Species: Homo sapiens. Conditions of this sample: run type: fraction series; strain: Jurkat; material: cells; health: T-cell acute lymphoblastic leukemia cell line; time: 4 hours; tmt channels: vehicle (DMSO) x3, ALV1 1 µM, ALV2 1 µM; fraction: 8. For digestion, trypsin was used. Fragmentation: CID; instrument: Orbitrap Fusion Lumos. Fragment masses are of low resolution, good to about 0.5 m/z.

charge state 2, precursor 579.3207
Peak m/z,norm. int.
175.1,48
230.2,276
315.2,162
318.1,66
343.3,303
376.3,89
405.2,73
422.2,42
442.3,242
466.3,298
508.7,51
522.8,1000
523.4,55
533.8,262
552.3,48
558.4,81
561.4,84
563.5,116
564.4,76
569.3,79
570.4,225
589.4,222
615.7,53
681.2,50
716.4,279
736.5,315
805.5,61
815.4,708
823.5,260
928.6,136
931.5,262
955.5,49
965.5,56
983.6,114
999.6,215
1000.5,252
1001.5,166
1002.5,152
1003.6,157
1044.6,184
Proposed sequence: (tmt)-IVFFSC(cam)R
P(correct): 0.50
Close rivals: (tmt)-LVFFSC(cam)R, probability 0.50
Mass alone cannot separate the I and L versions.
Measured neutral mass: 1156.627 Da
Marked peaks under the best match: y(1) 175.1; y(3) 422.2; y(4) 569.3; y(5) 716.4; y(6) 815.4; b(1) 343.3; b(2) 442.3; b(3) 589.4; b(4) 736.5; b(5) 823.5; b(6) 983.6; y(2)-NH3 318.1; y(3)-NH3 405.2; y(4)-NH3 552.3; b(5)-H2O 805.5; b(6)-H2O 965.5; a(1) 315.2; a(3) 561.4; a(6) 955.5; parent-H2O^2+ 570.4